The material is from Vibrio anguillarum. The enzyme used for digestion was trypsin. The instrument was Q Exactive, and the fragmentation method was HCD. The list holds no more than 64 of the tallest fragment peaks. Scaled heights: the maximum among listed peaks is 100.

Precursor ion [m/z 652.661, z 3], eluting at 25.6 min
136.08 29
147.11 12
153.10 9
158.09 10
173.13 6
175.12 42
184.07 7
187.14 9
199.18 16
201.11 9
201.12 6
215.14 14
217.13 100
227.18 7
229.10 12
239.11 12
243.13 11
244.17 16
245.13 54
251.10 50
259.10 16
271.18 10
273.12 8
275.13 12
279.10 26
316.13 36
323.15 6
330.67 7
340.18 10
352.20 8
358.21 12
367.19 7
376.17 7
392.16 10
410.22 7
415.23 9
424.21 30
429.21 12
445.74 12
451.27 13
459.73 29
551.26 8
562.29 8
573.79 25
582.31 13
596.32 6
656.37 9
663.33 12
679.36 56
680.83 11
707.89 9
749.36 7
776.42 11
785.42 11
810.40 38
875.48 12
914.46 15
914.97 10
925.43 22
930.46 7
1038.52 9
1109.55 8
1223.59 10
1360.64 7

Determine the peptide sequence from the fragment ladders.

The precursor's neutral mass is 1954.961 Da, given m/z 652.661 and charge 3+.

y ladder (C-terminus first), start = water + proton (19.018):
y1 175.12: +156.10 = R
y3 451.27: +276.15 = possibly L/I + Y (order not shown)
y4 582.31: +131.04 = M
y5 679.36: +97.05 = P
y6 810.40: +131.04 = M
y7 925.43: +115.03 = D
y8 1038.52: +113.09 = L/I
y9 1109.55: +71.03 = A
y10 1223.59: +114.04 = N
y11 1360.64: +137.05 = H
From the last y ion to the whole peptide (MH+): 595.33 = an open gap

From a start of one proton (1.007), the b ions read from the N-terminal end:
b2 245.13: +244.12 = possibly F + P, or L/I + M (order not shown)
b3 358.21: +113.08 = L/I
b5 596.32: +238.11 = possibly H + T (order not shown)

Putting the steps together: (244.12 Da)L(238.11 Da)HNALDMPM(276.15 Da)R. This is not a full sequence. Leu and Ile weigh the same, so both are written L.

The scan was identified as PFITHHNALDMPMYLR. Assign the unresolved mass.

- PF: calculated 244.121, observed 244.12
- TH: calculated 238.107, observed 238.11
- YL: calculated 276.147, observed 276.15
Its calculated mass is 1954.955 Da, and the precursor gives 1954.961.

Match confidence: 99%
Fragment ions:
Imm-Y 136.08
y1-NH3 158.09
y1 175.12
internal-IT-CO 187.14
internal-MP-CO 201.11
internal-IT 215.14
a2 217.13
internal-MP 229.10
internal-TH 239.11
b2 245.13
y2-NH3 271.18
internal-HH 275.13
internal-HNA 323.15
y5++ 340.18
internal-ITH 352.20
b3 358.21
b6++ 367.19
internal-THH 376.17
internal-PMY 392.16
b7++ 424.21
y3 451.27
b8++ 459.73
b10++ 573.79
y4 582.31
b5 596.32
y5 679.36
y11++ 680.83
y12++ 749.36
y6 810.40
y7 925.43
y8 1038.52
y9 1109.55
y10 1223.59
y11 1360.64